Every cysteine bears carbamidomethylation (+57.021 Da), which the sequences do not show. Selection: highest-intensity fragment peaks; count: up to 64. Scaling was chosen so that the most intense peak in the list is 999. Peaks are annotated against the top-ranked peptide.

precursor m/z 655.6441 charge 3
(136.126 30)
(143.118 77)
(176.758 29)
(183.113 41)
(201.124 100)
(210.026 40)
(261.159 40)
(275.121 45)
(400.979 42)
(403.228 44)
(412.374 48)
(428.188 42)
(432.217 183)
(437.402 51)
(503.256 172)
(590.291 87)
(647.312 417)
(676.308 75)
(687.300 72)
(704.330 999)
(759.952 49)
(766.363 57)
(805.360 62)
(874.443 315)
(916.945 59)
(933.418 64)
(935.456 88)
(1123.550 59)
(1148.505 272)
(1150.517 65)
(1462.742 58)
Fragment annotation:
261.159: y2 +NK
432.217: y4 +GN
503.256: y5 +A
590.291: y6 +S
647.312: y7 +G
704.330: y8 +G
874.443: y10 +GL
676.308: b5
805.360: b6 +E
933.418: b7 +Q
1148.505: b10 +SAG
687.300: y8-NH3
Candidate: KWTEMEQSAGLGGSAGNNK (0.99)
Mods: none
Molecular formula: C81H129N25O30S
Monoisotopic mass: 1963.9058 Da
Precursor mass error: +2.4 ppm
Backbone bonds with an ion: 11 of 18
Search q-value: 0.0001
Order not fixed by the main ion series: K1-M5, S8-A9, G16-N17, N18-K19

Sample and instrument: Experimental condition: organism: Helicobacter pylori. Proteins were subjected to digestion with trypsin.